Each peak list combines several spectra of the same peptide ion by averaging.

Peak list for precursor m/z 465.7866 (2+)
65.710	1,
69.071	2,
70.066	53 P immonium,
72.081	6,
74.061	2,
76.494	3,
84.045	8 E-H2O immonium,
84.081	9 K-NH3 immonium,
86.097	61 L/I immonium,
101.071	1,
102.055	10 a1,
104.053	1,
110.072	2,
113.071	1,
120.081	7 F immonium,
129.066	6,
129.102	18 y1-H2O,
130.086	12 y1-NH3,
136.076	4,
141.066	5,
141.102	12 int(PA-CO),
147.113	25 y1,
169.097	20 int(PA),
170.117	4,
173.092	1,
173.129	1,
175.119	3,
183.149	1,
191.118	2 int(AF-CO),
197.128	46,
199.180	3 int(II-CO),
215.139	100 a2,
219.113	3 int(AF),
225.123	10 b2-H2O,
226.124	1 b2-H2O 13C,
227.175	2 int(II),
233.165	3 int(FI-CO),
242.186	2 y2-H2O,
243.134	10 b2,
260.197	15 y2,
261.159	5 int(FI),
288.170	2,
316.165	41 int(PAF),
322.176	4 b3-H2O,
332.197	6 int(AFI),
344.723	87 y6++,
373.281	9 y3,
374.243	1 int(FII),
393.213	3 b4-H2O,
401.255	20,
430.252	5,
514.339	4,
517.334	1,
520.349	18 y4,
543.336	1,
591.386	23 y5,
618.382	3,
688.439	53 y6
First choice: ELPAFIIK
Match probability: 99%
Chemical formula: C46H75N9O11
Protein match: UDP-galactopyranose mutase (glf, P37747)
Location: 162-169
Taxon: Escherichia coli
Residues the ladder does not order: E1-L2

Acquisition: The sample material stems from Escherichia coli. Fragmentation mode: HCD.